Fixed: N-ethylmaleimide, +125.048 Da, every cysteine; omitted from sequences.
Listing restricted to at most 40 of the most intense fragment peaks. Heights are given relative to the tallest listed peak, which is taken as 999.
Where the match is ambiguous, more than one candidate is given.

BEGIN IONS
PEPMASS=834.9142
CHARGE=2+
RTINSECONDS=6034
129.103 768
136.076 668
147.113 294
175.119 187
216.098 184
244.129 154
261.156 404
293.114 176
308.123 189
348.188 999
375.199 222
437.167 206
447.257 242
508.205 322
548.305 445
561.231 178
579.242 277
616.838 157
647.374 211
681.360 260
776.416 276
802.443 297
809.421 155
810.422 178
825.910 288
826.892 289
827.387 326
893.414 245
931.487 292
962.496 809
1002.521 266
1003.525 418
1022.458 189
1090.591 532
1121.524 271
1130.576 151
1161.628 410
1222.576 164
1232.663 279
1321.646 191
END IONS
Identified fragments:
| m/z | ion |
|---|---|
| 147.113 | y_1 |
| 261.156 | y_2 |
| 348.188 | y_3 |
| 447.257 | y_4 |
| 548.305 | y_5 |
| 647.374 | y_6 |
| 776.416 | y_7 |
| 962.496 | y_8 |
| 1090.591 | y_9 |
| 1161.628 | y_10 |
| 1232.663 | y_11 |
| 616.838 | y_11(2+) |
| 681.360 | y_12(2+) |
| 308.123 | b_3 |
| 437.167 | b_4 |
| 508.205 | b_5 |
| 579.242 | b_6 |
| 893.414 | b_8 |
| 1022.458 | b_9 |
| 1121.524 | b_10 |
| 1222.576 | b_11 |
| 1321.646 | b_12 |
| 129.103 | y_1-H2O |
| 244.129 | y_2-NH3 |
| 561.231 | b_6-H2O |
| 825.910 | precursor-H2O(2+) |
| 293.114 | YE internal |
| 136.076 | immonium Y |
Leading candidate: SGYEAAKWEVTVSNK (very strong)
Precursor mass error: -1.0 ppm; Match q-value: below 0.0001; Precursor neutral mass: 1667.814 Da; Order not fixed by the main ion series: S1-Y3

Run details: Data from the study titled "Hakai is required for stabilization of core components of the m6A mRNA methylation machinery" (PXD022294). The sample originates from Drosophila melanogaster. The sample: strain: S2R+; material: cells; genotype: control knockdown (lacZ dsRNA). The digestion used trypsin. How were the spectra acquired? On Q Exactive Plus, using HCD.